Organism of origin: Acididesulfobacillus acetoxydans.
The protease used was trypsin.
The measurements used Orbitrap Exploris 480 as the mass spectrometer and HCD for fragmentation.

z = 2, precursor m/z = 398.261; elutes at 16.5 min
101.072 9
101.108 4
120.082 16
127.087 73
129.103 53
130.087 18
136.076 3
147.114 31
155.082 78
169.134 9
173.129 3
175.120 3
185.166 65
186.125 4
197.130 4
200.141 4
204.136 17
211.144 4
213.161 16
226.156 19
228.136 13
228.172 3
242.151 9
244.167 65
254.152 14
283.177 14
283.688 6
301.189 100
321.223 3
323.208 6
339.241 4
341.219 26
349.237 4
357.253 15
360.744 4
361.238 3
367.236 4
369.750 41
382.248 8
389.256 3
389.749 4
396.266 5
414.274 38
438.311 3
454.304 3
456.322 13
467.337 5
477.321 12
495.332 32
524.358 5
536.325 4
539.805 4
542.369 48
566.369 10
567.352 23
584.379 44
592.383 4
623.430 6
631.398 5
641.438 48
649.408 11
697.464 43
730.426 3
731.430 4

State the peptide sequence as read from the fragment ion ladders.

Precursor record: m/z 398.261 | charge 2+ | neutral mass 794.507 Da.

From the C-terminus, the y series, with water plus one proton (19.018) as its origin:
y1 147.114: +128.096 = K
y2 204.136: +57.022 = G
y3 301.189: +97.053 = P
y4 414.274: +113.085 = L/I
y5 542.369: +128.095 = K
y6 641.438: +99.069 = V
From the final y ion to the full peptide (MH+): 154.08 = a gap, perhaps G + P

b series | from N-terminus | start H+ (1.007):
b2 155.082: +154.075 = a gap, perhaps G + P
b3 254.152: +99.070 = V
b4 382.248: +128.096 = K
b5 495.332: +113.084 = L/I
b6 592.383: +97.051 = P
b7 649.408: +57.025 = G
Step from the final b ion to the whole peptide (MH+ - H2O): 128.10 = K

Reading, N- to C-terminus: <gap 154.075>VKLPGK (unresolved stretches are given as masses). Read L as L or I.

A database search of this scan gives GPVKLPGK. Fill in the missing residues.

- GP: calculated 154.074, observed 154.075
Peptide mass: 794.501 Da (calculated).

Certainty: almost certain
Peak annotations: 147.114 y1; 204.136 y2; 301.189 y3; 414.274 y4; 542.369 y5; 641.438 y6; 321.223 y6²⁺; 369.750 y7²⁺; 155.082 b2; 254.152 b3; 382.248 b4; 495.332 b5; 592.383 b6; 649.408 b7; 129.103 y1-H2O; 130.087 y1-NH3; 186.125 y2-H2O; 283.177 y3-H2O; 396.266 y4-H2O; 361.238 y7-NH3²⁺; 477.321 b5-H2O; 631.398 b7-H2O; 127.087 a2; 226.156 a3; 467.337 a5; 389.256 precursor-H2O²⁺; 389.749 precursor-NH3²⁺; 169.134 internal-PV-CO; 197.130 internal-PV; 211.144 internal-LP; 228.172 internal-VK; 339.241 internal-KLP; 438.311 internal-PVKL; 101.108 imm. K